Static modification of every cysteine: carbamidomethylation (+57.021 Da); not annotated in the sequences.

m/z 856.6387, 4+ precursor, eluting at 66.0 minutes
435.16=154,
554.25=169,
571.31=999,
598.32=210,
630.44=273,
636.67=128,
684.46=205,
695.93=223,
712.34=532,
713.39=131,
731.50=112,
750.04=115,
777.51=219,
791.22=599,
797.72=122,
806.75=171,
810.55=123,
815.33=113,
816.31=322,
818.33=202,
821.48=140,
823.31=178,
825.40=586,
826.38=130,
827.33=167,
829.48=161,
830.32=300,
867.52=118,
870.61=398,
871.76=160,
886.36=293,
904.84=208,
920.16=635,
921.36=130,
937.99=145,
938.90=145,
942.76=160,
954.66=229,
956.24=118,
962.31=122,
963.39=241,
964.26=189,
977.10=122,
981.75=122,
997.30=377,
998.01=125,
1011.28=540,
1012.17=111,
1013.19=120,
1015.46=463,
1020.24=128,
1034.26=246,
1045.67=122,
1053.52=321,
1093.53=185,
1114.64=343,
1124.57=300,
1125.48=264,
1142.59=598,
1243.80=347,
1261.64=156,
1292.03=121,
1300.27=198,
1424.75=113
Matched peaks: b16^2+ at 920.16 | b21^3+ at 791.22 | y6 at 825.40 | y5 at 712.34 | b15^2+ at 870.61 | b26^3+ at 997.30 | b22^2+ at 1243.80 | y8 at 1053.52 | y9 at 1124.57 | b11^2+ at 630.44 | y9 isotope at 1125.48 | b17^2+ at 963.39 | b17-H2O^2+ at 954.66 | b12^2+ at 695.93 | b13^2+ at 777.51 | y4 at 598.32 | b23^2+ at 1300.27 | b19^2+ at 1093.53 | y3 at 435.16 | y5 isotope at 713.39 | y6 isotope at 826.38 | b18^2+ at 1020.24 | y12^2+ at 750.04
ID: YFHRPADGSEVMYDAVSIM(ox)NADILNYCQK
Confidence: 0.99
Next best: none in contention
Molecular formula: C149H223N39O48S3
Precursor error: -3.3 ppm
Share of listed intensity explained: 44%
Bonds covered: 15 of 28
Neutral mass: 3422.526 Da

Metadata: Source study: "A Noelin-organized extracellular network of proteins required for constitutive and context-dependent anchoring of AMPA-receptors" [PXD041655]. Species in the dataset: Mus musculus and Rattus norvegicus. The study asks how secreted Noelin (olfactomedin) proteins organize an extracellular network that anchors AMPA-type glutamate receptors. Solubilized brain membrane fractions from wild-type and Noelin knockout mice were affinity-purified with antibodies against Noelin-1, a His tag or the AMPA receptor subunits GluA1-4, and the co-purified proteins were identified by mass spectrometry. The sample: method: Orbitrap Elite, nanoLC-MS/MS, CID top-10, positive; genotype: wild type; treatment: affinity purification with anti-GluA1-4 antibody mix. Peptides were produced with trypsin as the protease. Fragmentation mode: CID. Expect fragment mass errors of up to 0.5 m/z.